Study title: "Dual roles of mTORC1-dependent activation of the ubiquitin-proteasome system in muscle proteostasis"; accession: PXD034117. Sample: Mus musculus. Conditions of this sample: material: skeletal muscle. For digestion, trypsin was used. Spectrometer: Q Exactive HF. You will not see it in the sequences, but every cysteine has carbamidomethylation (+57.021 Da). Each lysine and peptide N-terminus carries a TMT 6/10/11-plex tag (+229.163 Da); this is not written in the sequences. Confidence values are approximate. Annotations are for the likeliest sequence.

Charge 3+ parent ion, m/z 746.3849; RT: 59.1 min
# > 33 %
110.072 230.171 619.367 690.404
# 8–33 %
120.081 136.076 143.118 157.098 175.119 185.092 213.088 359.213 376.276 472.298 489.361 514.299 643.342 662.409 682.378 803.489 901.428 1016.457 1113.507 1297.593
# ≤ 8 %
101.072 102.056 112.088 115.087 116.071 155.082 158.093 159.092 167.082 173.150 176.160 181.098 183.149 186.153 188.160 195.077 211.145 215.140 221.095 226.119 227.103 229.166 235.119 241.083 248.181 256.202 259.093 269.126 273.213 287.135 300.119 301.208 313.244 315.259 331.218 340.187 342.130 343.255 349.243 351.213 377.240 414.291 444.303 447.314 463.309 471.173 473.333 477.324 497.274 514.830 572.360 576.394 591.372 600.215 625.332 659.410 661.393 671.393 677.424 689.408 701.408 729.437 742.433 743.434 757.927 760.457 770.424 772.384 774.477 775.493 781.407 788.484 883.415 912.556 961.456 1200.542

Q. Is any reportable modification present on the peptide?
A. Modifications to report: none.

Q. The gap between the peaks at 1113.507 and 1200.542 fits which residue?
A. The gap is 87.035, which matches serine (S), residue mass 87.032.

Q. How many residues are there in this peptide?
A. Residues: 17.

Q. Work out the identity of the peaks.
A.
- immonium E, 102.056
- immonium H, 110.072
- immonium R-NH3, 112.088
- immonium F, 120.081
- int(PS-CO), 157.098
- y1-NH3, 158.093
- int(PS-H2O), 167.082
- y1, 175.119
- int(PI-CO), 183.149
- int(PS), 185.092
- int(PI), 211.145
- int(PD), 213.088
- int(EP), 227.103
- cleaved tag, 230.171
- int(HP), 235.119
- int(EE-H2O), 241.083
- int(EE), 259.093
- y2-NH3, 287.135
- int(SPD), 300.119
- a1, 331.218
- int(EPI), 340.187
- int(PDE), 342.130
- b1, 359.213
- a2, 444.303
- int(PDEE), 471.173
- b2, 472.298
- y4-NH3, 497.274
- y4, 514.299
- a3, 591.372
- int(PDEEE), 600.215
- b3, 619.367
- y5-H2O, 625.332
- y5, 643.342
- a4, 662.409
- b4, 690.404
- y6, 772.384
- a5, 775.493
- b5, 803.489
- y7, 901.428
- y8, 1016.457
- y9, 1113.507
- y10, 1200.542
- y11, 1297.593

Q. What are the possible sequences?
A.
1. ELFALHPSPDEEEPIER | very high, 99%

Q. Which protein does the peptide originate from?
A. Dedicator of cytokinesis protein 7 (Dock7, Q8R1A4), residues 234 to 250.

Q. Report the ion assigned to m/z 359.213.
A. m/z 359.213 represents b1, namely the first residue (E), charge 1+.